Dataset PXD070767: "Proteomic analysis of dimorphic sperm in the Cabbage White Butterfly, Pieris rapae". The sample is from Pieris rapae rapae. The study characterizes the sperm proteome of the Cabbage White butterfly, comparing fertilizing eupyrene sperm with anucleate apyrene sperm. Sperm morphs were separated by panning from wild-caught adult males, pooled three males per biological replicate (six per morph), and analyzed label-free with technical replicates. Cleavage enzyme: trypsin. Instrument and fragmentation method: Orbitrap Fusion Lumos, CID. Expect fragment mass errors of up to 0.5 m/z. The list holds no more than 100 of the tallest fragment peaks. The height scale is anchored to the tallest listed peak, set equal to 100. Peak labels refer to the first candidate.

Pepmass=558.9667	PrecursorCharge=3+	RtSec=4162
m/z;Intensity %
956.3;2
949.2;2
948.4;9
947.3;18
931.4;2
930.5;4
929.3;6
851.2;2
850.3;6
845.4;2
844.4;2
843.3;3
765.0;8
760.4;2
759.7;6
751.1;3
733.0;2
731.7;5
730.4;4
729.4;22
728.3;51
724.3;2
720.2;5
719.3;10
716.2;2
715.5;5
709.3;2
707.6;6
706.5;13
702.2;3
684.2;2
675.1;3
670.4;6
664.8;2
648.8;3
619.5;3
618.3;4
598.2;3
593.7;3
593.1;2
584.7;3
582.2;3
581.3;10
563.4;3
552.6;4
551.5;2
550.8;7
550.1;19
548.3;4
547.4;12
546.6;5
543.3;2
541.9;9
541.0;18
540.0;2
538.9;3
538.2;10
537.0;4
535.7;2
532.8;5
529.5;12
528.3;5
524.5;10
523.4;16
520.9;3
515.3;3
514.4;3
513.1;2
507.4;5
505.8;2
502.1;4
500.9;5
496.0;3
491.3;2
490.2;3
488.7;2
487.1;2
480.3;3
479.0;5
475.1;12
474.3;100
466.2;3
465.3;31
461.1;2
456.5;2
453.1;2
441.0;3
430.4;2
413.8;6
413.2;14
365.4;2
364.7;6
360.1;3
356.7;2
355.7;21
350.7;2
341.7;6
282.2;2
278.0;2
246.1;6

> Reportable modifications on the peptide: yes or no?
No reportable modification.

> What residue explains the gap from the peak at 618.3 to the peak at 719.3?
The spacing comes out at 101.0. That corresponds to threonine (T), residue mass 101.0.

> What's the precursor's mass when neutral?
M = (m/z − 1.00728) × 3 = 1673.878 Da.

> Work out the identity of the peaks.
246.1 (y2) | 413.2 (b7(2+)) | 465.3 (y8-18(2+)) | 474.3 (y8(2+)) | 480.3 (b4) | 490.2 (y4) | 529.5 (b9(2+)) | 581.3 (b5) | 582.2 (b5+i) | 598.2 (y10(2+)) | 618.3 (y5) | 706.5 (b12-18(2+)) | 719.3 (y6) | 720.2 (y6+i) | 728.3 (b6) | 729.4 (b6+i) | 850.3 (y7) | 851.2 (y7+i) | 947.3 (y8) | 948.4 (y8+i)

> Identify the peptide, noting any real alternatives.
RPLITFPMTQEDVK
Probability: 0.99

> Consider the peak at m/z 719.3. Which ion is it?
m/z 719.3 is identified as y6, representing the last 6 residues (TQEDVK), charge 1+.

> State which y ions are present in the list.
y2, y4, y5, y6, y7, y8 and y10.

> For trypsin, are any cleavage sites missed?
Missed sites: 0.

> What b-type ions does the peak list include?
b4, b5, b6, b7 and b9.